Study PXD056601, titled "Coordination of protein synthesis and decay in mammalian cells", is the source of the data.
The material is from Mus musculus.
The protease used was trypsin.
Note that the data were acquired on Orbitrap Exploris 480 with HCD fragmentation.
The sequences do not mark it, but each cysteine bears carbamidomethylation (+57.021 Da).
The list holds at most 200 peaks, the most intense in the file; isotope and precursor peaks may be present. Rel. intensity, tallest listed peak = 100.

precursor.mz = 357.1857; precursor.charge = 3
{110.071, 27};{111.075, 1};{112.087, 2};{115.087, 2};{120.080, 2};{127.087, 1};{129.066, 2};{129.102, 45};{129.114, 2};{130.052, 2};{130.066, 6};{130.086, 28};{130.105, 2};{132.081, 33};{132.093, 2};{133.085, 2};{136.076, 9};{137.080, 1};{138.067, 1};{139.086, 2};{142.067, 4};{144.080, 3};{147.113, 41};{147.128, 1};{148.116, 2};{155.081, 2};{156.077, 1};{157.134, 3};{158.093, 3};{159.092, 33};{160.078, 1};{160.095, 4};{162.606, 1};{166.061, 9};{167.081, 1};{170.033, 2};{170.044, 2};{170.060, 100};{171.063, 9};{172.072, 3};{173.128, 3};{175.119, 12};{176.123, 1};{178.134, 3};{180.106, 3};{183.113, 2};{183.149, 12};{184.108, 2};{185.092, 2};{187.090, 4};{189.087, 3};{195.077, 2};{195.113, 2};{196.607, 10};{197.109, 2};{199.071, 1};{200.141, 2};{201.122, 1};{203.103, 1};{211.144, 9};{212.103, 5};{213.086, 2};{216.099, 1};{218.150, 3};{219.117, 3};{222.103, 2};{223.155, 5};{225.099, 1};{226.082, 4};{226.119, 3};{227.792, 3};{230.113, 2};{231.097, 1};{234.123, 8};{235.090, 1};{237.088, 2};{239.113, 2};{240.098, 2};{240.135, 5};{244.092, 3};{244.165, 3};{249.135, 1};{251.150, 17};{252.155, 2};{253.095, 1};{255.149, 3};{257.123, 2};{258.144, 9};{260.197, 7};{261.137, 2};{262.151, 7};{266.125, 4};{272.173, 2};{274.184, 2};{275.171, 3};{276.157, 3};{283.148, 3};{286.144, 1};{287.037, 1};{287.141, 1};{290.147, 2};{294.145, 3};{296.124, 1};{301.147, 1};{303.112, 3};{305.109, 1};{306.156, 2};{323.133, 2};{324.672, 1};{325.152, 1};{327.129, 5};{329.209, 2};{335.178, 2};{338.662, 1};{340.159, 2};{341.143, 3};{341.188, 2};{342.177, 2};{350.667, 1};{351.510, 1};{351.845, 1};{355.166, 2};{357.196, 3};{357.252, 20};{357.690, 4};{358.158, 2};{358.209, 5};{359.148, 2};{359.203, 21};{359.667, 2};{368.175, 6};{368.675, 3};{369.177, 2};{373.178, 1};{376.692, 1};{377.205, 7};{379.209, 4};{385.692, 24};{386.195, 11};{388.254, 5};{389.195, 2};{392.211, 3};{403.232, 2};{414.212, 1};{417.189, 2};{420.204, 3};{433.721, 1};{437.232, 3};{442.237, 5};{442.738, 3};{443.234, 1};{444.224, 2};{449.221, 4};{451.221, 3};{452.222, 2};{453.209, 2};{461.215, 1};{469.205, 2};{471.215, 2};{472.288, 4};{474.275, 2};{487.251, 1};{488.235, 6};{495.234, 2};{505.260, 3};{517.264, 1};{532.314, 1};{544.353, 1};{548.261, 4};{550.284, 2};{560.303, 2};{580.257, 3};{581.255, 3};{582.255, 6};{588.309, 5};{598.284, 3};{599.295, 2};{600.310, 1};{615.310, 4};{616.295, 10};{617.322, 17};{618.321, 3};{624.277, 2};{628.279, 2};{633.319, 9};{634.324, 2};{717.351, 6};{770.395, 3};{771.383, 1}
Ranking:
- WLHQQTEK: 99%
Mods: none; Error: +0.0 ppm; Protein's organism: Mus musculus; Stretches of unproven order: none
Fragment ions:
110.071 Imm-H
111.075 Imm-H isotope
129.102 y1-H2O
130.066 y2-NH3++
130.086 y1-NH3
147.113 y1
148.116 y1 isotope
159.092 Imm-W
160.095 Imm-W isotope
219.117 b3++
258.144 y2-H2O
272.173 a2
276.157 y2
283.148 b4++
338.662 b5-NH3++
351.510 precursor-NH3+++
351.845 precursor-NH3+++ isotope
376.692 y6-H2O++
377.205 y3
379.209 int. LHQ
385.692 y6++
386.195 y6++ isotope
389.195 b6-NH3++
433.721 y7-NH3++
437.232 b3
442.237 y7++
442.738 y7++ isotope
453.209 b7-H2O++
487.251 y4-H2O
488.235 y4-NH3
495.234 int. HQQT
505.260 y4
548.261 b4-NH3
615.310 y5-H2O
616.295 y5-NH3
633.319 y5
634.324 y5 isotope